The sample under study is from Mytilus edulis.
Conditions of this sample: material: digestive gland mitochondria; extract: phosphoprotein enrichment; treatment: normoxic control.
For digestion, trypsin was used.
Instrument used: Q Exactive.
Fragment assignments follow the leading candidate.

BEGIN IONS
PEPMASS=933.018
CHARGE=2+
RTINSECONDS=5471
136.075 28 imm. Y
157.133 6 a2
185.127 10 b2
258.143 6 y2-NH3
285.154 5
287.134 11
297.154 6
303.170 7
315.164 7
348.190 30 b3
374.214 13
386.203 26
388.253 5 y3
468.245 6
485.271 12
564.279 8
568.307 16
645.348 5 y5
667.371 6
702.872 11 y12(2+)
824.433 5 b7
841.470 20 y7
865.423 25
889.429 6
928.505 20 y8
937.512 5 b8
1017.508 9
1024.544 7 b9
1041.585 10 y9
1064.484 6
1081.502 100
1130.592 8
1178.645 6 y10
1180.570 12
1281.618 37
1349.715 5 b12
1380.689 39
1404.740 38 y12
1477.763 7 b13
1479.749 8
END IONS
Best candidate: ALYLPEHLSPVEQLQK (prob. 0.90)
Mods: none; Theoretical neutral mass: 1864.0094 Da; Cleavages seen: 10 of 15; From protein: Mitochondrial proton/calcium exchanger protein (MEDL_37658, A0A8S3T1Q3); Species: Mytilus edulis; Observed mass: 1864.021 Da
Likely interfering peptide: VTNAVVTVPAYFNDAQR (2+), giving 315.164 b3, 374.214 y3, 386.203 b4, 485.271 b5, 1081.502 y9, 1180.570 y10, 1281.618 y11, 1380.689 y12, 1479.749 y13